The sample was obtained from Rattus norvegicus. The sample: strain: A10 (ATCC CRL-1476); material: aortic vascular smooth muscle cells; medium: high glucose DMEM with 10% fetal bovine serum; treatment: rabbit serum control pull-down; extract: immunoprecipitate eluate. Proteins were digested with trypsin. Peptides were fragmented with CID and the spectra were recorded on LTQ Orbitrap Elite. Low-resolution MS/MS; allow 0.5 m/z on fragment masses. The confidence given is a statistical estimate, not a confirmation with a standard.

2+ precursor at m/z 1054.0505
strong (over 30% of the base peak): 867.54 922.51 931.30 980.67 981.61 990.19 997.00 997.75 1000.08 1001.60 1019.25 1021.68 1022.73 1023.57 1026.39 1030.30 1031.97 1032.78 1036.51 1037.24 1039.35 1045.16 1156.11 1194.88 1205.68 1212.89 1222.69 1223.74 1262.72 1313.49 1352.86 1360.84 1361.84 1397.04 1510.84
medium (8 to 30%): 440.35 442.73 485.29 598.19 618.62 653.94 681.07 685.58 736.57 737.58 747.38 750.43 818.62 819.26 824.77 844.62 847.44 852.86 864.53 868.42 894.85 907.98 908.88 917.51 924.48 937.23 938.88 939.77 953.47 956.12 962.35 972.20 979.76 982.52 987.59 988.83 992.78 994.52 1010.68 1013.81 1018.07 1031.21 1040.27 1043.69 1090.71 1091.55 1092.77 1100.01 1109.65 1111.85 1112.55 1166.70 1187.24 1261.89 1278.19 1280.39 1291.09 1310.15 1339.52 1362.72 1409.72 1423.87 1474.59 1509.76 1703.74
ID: (cam)-IQDALSTVLQYAEDVLSGK, 70%; other, 30%
Precursor neutral mass: 2106.086 Da
Fragment annotation:
485.29 → b4
618.62 → y6
685.58 → b6
747.38 → y7
818.62 → y8
867.54 → b8-H2O
980.67 → b9-H2O
981.61 → y9
982.52 → y9 iso1
1045.16 → precursor-H2O(2+)
1109.65 → y10
1222.69 → y11
1223.74 → y11 iso1
1360.84 → b12
1509.76 → y14